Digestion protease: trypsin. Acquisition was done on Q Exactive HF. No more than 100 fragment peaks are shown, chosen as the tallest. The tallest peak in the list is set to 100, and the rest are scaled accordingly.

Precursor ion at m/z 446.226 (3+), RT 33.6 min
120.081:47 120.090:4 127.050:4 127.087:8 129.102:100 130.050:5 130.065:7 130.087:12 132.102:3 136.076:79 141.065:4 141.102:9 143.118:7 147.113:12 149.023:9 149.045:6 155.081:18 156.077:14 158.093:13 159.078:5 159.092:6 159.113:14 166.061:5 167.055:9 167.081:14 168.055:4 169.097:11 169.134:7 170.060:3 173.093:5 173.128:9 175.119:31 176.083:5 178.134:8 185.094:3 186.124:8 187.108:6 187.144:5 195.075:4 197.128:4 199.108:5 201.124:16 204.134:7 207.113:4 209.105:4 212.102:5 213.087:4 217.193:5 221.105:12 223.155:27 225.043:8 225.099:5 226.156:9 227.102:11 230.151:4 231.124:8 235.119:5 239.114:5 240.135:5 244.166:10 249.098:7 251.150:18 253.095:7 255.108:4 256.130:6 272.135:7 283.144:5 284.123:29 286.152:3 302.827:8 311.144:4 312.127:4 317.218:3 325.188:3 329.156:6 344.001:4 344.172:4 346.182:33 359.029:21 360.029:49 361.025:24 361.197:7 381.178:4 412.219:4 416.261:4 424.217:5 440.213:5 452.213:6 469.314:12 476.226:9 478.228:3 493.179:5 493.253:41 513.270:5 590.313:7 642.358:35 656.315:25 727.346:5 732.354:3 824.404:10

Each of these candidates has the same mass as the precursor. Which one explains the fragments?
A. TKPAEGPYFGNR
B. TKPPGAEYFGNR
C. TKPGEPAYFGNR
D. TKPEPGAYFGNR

C fits best.

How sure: 0.99
Peaks accounted for: 136.076 immonium Y, 120.081 immonium F, 493.253 y4, 346.182 y3, 175.119 y1, 284.123 int PGE, 656.315 y5, 158.093 y1-NH3, 824.404 y7, 476.226 y4-NH3, 272.135 y2-NH3, 452.213 int PGEPA, 329.156 y3-NH3, 727.346 y6, 513.270 b5, 230.151 b2, 381.178 int PGEP, 412.219 int KPGE